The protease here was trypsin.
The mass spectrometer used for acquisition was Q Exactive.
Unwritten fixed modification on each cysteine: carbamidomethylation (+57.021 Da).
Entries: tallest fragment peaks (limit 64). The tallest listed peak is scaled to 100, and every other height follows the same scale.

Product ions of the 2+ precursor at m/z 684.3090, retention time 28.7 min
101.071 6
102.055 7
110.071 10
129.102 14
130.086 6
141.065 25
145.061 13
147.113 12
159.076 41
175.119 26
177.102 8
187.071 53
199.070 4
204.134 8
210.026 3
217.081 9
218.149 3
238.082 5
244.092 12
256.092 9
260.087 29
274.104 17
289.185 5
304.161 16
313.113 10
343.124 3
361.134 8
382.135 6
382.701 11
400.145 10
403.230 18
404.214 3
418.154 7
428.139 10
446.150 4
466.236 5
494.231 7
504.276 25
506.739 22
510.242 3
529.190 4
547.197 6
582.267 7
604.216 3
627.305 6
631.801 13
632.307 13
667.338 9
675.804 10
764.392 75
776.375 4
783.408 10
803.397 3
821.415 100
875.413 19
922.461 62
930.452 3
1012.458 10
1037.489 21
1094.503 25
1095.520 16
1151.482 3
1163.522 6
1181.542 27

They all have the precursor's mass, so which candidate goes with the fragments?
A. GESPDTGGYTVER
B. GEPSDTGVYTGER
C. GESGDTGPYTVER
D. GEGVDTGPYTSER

Choice C (GESGDTGPYTVER). Matched b and y ions: 9 for A, 4 for B, 17 for C and 5 for D.

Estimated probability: 0.99
Peaks accounted for:
y1: 175.119
y2: 304.161
y3: 403.230
y4: 504.276
y5: 667.338
y6: 764.392
y6^2+: 382.701
y7: 821.415
y8: 922.461
y9: 1037.489
y10: 1094.503
y11: 1181.542
b2: 187.071
b3: 274.104
b5: 446.150
b6: 547.197
b7: 604.216
y7-H2O: 803.397
y9-H2O^2+: 510.242
y11-H2O: 1163.522
y11-H2O^2+: 582.267
b3-H2O: 256.092
b4-H2O: 313.113
b5-H2O: 428.139
b6-H2O: 529.190
a2: 159.076
a5: 418.154
int(SG): 145.061
int(ES-H2O): 199.070
int(ES): 217.081
int(SGD): 260.087
int(SGDT): 361.134
immonium E: 102.055